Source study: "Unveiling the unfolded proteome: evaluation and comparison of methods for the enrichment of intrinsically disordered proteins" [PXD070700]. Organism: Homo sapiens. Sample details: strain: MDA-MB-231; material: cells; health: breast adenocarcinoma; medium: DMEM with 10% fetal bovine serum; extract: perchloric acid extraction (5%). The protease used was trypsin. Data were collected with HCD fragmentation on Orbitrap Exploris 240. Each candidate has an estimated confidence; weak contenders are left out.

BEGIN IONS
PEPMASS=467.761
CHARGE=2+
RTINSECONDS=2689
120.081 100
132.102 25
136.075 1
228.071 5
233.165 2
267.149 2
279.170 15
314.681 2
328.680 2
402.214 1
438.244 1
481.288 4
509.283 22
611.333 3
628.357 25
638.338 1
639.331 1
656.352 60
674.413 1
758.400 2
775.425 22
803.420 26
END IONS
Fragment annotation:
mz,ion
132.102,y1 +L
279.170,y2 +F
438.244,b4
509.283,b5 +A
656.352,b6 +F
328.680,b6++
803.420,b7 +F
402.214,b7++
638.338,b6-H2O
639.331,b6-NH3
481.288,a5
628.357,a6
775.425,a7
120.081,immonium F
Proposed sequence: RPPSAFFL
Posterior probability: 95%
Monoisotopic mass: 933.5072 Da
Explained intensity: 95%
Backbone bonds with an ion: 4 of 7
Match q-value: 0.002
Cleavage: one end was not made by the enzyme
Order not shown by the fragments: R1-S4